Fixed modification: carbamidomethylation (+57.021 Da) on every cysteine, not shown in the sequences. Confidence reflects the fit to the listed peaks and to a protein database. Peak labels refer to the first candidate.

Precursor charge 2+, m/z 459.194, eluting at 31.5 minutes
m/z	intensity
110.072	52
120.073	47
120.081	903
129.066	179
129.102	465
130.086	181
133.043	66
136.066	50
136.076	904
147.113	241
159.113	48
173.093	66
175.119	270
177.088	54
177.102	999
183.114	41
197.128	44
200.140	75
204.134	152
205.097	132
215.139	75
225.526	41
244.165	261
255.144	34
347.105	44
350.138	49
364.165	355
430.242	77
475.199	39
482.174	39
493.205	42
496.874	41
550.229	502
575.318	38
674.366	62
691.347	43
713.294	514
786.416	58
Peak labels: 147.113 -> y1 | 204.134 -> y2 | 364.165 -> y3 | 493.205 -> y4 | 550.229 -> y5 | 713.294 -> y6 | 205.097 -> b2 | 129.102 -> y1-H2O | 130.086 -> y1-NH3 | 475.199 -> y4-H2O | 177.102 -> a2 | 350.138 -> int. YGE | 120.081 -> Imm-F | 133.043 -> Imm-C(cam) | 136.076 -> Imm-Y
Peptide candidates: {"GFYGECGK": 0.99}
Mods: only the fixed ones
Calculated monoisotopic mass: 916.3749 Da
Bond coverage: 6 of 7
Order not fixed by the main ion series: G1-F2

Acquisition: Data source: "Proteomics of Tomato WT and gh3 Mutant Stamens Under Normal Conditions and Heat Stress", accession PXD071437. The sample under study is from Solanum lycopersicum. Conditions of this sample: strain: Micro-Tom; material: stamens from 10 mm floral buds. Proteins were proteolysed with trypsin. These spectra were measured on Q Exactive.